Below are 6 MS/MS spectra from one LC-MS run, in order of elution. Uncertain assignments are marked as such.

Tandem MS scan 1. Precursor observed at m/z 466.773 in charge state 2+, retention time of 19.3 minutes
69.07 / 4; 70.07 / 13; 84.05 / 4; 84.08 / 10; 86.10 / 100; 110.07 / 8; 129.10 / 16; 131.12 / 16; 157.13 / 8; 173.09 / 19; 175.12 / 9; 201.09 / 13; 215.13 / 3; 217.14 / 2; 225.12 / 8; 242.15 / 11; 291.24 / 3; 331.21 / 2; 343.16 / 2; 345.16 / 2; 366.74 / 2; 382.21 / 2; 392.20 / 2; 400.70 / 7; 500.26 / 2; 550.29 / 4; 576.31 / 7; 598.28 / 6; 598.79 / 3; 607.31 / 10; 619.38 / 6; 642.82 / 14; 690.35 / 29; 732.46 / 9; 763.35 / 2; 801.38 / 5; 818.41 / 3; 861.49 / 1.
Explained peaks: y2+ +K(+8)K(+8) at 291.24; y5+ +DNV at 619.38; y6+ +I at 732.46; y6++ at 366.74; b2+ +AE at 201.09; a2+ at 173.09; int(IDN) at 343.16; immonium E-H2O at 84.05; immonium L/I at 86.10
Best hit: AEIDNVK(+8)K(+8)
P(correct): 0.45

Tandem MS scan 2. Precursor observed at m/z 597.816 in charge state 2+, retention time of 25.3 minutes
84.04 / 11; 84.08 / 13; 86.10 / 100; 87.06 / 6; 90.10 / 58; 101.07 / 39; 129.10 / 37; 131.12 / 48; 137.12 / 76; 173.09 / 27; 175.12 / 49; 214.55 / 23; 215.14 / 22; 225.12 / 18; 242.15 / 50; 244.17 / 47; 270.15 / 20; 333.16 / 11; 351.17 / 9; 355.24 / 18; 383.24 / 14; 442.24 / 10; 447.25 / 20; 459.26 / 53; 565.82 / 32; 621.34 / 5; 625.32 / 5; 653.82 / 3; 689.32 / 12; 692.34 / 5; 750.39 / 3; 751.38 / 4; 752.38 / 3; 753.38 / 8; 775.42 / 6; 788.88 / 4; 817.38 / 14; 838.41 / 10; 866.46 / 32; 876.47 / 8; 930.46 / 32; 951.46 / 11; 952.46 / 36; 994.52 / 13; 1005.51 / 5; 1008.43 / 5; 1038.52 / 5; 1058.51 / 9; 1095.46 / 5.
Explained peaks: y5+ at 689.32; y6+ +Q at 817.38; y7+ +L at 930.46; y8+ +Q at 1058.51; b5+ at 621.34; b6+ +E at 750.39; y5-CH4SO+ at 625.32; y6-CH4SO+ at 753.38; y7-CH4SO+ at 866.46; y8-CH4SO+ at 994.52; precursor-CH4SO++ at 565.82; immonium E-H2O at 84.04; immonium L/I at 86.10; immonium Q at 101.07
Best hit: K(+8)QLQDEM(ox)LR(+10)
P(correct): 0.85
Elemental formula: C36[13C]12H85N9[15N]6O17S; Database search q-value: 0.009; Protein match: Prelamin-A/C (Lmna, P48678); Position in protein: 181-189

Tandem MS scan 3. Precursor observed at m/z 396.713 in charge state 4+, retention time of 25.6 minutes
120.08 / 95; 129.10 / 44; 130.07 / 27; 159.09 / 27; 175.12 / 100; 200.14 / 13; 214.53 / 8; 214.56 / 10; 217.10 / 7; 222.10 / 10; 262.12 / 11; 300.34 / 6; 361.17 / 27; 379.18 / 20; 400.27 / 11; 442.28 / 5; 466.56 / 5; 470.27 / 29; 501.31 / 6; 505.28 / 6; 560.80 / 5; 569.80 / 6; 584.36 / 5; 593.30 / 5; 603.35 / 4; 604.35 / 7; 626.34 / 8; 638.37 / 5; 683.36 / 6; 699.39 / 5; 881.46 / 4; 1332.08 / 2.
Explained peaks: y3+ +PRK at 400.27; y4+ +T at 501.31; y5+ +H at 638.37; y7+ +QN(deam) at 881.46; y8++ +K at 505.28; y9++ +E at 569.80; y10++ +L at 626.34; y11++ +N at 683.36; y1-H2O+ at 129.10; y9-H2O++ at 560.80; immonium F at 120.08
Best hit: AFNLEKQN(deam)HTPRK
P(correct): 0.70
Alternative assignments: AFNLEKQ(deam)NHTPRK (0.30)
The peaks do not settle the modification site.
Protein match: Non-POU domain-containing octamer-binding protein (Nono, Q99K48); Position in protein: 6-18

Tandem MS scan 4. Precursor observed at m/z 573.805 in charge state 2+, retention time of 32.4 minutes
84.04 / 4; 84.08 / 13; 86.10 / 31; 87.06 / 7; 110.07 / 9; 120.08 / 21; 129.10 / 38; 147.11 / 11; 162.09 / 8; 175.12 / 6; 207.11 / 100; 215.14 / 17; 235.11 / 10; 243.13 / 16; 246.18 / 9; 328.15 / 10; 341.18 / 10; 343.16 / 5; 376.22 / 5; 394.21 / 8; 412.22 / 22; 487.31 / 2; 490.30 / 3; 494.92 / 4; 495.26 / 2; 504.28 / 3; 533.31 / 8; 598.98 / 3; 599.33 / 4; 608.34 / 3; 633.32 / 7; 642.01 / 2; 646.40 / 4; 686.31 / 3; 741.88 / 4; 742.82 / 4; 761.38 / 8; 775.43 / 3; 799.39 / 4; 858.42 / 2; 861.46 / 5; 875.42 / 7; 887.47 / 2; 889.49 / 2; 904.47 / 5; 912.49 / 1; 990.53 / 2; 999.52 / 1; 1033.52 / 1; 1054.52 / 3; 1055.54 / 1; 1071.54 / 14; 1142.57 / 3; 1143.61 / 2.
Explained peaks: y1+ +K at 147.11; y5+ at 646.40; y6+ +E at 775.43; y7+ +E at 904.47; y8+ +E at 1033.52; b2+ +LE at 243.13; y1-H2O+ at 129.10; a2+ at 215.14; immonium E-H2O at 84.04; immonium K-NH3 at 84.08; immonium L/I at 86.10; immonium N at 87.06
Best hit: LEEENEKKK
P(correct): 0.80

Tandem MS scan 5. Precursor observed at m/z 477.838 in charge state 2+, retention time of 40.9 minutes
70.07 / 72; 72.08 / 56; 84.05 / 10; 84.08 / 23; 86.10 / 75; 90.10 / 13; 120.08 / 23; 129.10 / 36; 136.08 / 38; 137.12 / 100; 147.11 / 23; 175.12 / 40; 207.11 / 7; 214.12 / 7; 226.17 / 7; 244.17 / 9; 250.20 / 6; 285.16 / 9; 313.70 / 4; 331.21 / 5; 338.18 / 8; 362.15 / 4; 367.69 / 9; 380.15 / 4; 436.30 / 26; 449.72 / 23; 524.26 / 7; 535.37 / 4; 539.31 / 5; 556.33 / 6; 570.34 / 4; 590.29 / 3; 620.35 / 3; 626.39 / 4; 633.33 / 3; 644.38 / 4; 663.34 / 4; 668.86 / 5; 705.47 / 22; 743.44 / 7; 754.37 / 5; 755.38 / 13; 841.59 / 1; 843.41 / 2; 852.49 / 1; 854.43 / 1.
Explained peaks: y2+ +AK(+8) at 226.17; y4+ +PL at 436.30; y5+ +V at 535.37; y7+ +GI at 705.47; y8+ +K(+8) at 841.59; b2+ +LK(+8) at 250.20; y1-H2O+ at 137.12; immonium P at 70.07; immonium V at 72.08; immonium L/I at 86.10
Best hit: LK(+8)GIVPLAK(+8)
P(correct): 0.50

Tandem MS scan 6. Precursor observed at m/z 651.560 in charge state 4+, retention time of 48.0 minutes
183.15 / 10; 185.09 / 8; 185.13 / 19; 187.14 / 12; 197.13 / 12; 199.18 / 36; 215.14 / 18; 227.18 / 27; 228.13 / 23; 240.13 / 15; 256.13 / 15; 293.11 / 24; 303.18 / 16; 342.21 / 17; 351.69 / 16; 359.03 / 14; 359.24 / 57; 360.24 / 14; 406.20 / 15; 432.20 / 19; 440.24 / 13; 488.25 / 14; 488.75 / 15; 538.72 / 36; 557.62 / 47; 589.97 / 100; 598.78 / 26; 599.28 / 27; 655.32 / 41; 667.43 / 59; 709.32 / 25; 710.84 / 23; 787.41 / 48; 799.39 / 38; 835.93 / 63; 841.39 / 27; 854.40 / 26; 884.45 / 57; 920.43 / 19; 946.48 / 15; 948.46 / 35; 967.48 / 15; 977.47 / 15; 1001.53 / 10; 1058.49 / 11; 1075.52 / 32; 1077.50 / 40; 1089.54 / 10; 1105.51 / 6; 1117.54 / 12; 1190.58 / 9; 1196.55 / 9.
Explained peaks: y2+ +QR at 303.18; y3+ +H at 440.24; y6+ +YHN at 854.40; y7+ +L at 967.48; y9+ +ND at 1196.55; y9++ at 598.78; y10++ +L at 655.32; y13++ +DEQ at 841.39; y15++ +GT at 920.43; b4+ at 488.25; y11-NH3++ at 710.84; y9++ M+1 at 599.28
Best hit: MEKVFQGTDEQLNDLYHNHQR with an M+1 precursor
P(correct): 0.90
Elemental formula: C111H168N34O37S; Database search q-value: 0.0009; Protein match: DNA repair protein RAD50 (Rad50, P70388); Position in protein: 293-313

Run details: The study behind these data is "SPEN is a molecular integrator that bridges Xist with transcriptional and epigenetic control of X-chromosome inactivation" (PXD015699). The sample material stems from Mus musculus. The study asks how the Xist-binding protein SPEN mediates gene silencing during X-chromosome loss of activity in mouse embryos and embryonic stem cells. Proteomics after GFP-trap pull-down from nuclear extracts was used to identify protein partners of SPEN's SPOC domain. Conditions of this sample: material: nuclear extract; extract: GFP-trap immunoprecipitate. Enzyme: trypsin. Peptides were fragmented with HCD and the spectra were recorded on Q Exactive HF-X.